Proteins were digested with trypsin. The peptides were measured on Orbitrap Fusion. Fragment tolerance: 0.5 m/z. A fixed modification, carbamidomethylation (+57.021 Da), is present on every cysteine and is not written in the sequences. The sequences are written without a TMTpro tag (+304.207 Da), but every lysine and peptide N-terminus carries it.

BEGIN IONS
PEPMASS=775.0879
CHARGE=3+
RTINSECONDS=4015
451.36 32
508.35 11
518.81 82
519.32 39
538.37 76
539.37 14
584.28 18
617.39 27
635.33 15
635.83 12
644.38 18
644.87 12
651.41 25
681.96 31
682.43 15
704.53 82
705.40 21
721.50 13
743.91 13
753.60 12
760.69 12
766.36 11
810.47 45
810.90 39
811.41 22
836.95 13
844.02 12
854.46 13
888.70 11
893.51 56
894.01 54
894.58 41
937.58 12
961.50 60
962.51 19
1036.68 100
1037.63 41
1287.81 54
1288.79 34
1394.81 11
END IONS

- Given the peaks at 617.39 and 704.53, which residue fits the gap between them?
  The step is 87.14; serine (S) has residue mass 87.03 and matches it.

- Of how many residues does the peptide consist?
  Residue count: 15.

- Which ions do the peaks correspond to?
  m/z 451.36: y1 +K
m/z 538.37: y2 +S
m/z 651.41: y3 +L
m/z 1036.68: y6 +PCQ
m/z 518.81: y6^2
m/z 681.96: y9^2 +PTQ
m/z 810.47: y11^2 +PC
m/z 617.39: b3 +VNV
m/z 704.53: b4 +S
m/z 961.50: b6 +PC
m/z 1287.81: b9 +PTQ
m/z 644.38: b9^2
m/z 836.95: b12^2 +PCQ
m/z 893.51: b13^2 +L
m/z 635.33: b9-H2O^2
m/z 539.37: y2 iso1
m/z 705.40: b4 iso1
m/z 962.51: b6 iso1
m/z 1037.63: y6 iso1
m/z 1288.79: b9 iso1

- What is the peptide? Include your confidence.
  VNVSPCPTQPCQLSK (prob. 99%)

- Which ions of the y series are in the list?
  y1, y2, y3, y6, y9 and y11.